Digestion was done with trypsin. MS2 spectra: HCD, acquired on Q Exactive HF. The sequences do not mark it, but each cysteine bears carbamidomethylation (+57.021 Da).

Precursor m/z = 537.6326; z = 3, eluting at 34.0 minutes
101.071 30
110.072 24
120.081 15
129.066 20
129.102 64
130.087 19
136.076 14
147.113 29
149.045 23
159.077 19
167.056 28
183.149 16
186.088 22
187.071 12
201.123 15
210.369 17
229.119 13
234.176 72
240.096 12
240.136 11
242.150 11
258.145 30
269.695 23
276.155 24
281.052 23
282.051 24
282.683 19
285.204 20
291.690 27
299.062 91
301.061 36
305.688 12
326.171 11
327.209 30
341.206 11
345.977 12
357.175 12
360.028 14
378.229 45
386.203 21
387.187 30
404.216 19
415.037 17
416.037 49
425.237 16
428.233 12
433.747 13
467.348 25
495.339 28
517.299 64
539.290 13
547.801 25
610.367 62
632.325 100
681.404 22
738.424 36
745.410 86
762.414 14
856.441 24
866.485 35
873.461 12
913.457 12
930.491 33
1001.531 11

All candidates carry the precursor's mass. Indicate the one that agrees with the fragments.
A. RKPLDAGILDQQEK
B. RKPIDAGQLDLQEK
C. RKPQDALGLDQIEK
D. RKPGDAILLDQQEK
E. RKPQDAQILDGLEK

RKPIDAGQLDLQEK, choice B. Looking at matched b and y ions, we get 13 for A, 19 for B, 9 for C, 6 for D and 3 for E.

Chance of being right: 0.99
Peak assignments: 101.071 imm(Q) | 129.066 int. AG | 129.102 y1-H2O | 130.087 y1-NH3 | 147.113 y1 | 159.077 int. DA-CO | 186.088 int. GQ | 187.071 int. DA | 201.123 int. ID-CO | 229.119 int. ID | 242.150 int. QL | 258.145 y2-H2O | 276.155 y2 | 285.204 b2 | 305.688 b5++ | 326.171 int. PID | 341.206 b6++ | 357.175 int. QLD | 386.203 y3-H2O | 387.187 y3-NH3 | 404.216 y3 | 425.237 b8-NH3++ | 428.233 y7-H2O++ | 433.747 b8++ | 467.348 a4 | 495.339 b4 | 517.299 y4 | 539.290 b10-NH3++ | 547.801 b10++ | 610.367 b5 | 632.325 y5 | 681.404 b6 | 738.424 b7 | 745.410 y6 | 856.441 y7-NH3 | 866.485 b8 | 873.461 y7 | 913.457 y8-NH3 | 930.491 y8 | 1001.531 y9